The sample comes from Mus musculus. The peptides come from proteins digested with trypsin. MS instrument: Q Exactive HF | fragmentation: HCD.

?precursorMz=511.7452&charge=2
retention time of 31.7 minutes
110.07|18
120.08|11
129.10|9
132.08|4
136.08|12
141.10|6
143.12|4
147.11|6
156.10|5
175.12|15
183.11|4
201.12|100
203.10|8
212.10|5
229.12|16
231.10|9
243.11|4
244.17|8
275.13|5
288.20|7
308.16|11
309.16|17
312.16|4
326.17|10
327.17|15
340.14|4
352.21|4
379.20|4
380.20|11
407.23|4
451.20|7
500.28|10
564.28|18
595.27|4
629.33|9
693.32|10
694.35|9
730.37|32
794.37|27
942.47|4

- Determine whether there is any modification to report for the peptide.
  Yes, record oxidation on M6.

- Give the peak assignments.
  175.12 is y1, 451.20 is y3, 564.28 is y4, 693.32 is y5, 794.37 is y6, 229.12 is b2, 500.28 is y4-CH4SO, 629.33 is y5-CH4SO, 730.37 is y6-CH4SO, 312.16 is b3-H2O, 201.12 is a2, 203.10 is internal-TE-CO, 231.10 is internal-TE

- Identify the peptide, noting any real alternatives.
  DITEIM[Oxidation]ER
Assignment confidence: high

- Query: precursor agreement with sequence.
  +0.8 ppm, based on a calculated m/z of 511.7448.

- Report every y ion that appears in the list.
  y1, y3, y4, y5 and y6.